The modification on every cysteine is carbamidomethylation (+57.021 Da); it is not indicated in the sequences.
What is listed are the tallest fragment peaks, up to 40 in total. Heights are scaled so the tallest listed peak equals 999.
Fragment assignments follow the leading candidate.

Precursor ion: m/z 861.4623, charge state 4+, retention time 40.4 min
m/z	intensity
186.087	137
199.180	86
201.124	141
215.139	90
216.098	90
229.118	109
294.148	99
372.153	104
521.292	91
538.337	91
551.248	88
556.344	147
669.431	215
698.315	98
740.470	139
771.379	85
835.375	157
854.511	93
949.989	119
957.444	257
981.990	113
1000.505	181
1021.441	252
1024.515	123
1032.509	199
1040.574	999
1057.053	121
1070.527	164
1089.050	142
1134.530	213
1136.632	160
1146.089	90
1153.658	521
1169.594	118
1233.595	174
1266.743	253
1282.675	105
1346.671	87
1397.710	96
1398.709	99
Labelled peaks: y2 at 294.148, y4 at 551.248, y5 at 698.315, y6 at 835.375, y8 at 1021.441, y9 at 1134.530, y10 at 1233.595, y11 at 1346.671, y17(2+) at 981.990, y18(2+) at 1032.509, y19(2+) at 1089.050, b5 at 556.344, b6 at 669.431, b7 at 740.470, b8 at 854.511, b10 at 1040.574, b11 at 1153.658, b12 at 1266.743, y6-CH4SO at 771.379, y8-CH4SO at 957.444, y9-CH4SO at 1070.527, y10-CH4SO at 1169.594, y11-CH4SO at 1282.675, y12-CH4SO at 1397.710, y17-CH4SO(2+) at 949.989, y18-CH4SO(2+) at 1000.505, y19-CH4SO(2+) at 1057.053, b5-H2O at 538.337, b11-NH3 at 1136.632, int. AN at 186.087, int. TV at 201.124, int. IT at 215.139, int. NT at 216.098, int. DI at 229.118, int. ANAD at 372.153, y12-CH4SO M+1 at 1398.709
Best hit: KLNTVIANADIIITTTGNKDIVLGEHFEQM[Oxidation]K
Assignment confidence: confident
Modifications: oxidation on M30; Share of listed intensity explained: 94%; Bonds covered: 17 of 30; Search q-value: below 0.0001; Protein: Adenosylhomocysteinase (ahcY, A5FJK3); Order not fixed by the main ion series: K1-V5, A9-D10, T15-D20, G24-E25, E28-Q29, M30-K31

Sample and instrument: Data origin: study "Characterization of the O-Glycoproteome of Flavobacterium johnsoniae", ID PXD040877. Species of origin: Flavobacterium johnsoniae UW101. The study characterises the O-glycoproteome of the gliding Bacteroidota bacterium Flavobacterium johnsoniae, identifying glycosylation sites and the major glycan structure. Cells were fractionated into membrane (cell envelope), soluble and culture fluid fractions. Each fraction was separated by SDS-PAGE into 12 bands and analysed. Digested with trypsin. Data were collected on Orbitrap Fusion Lumos.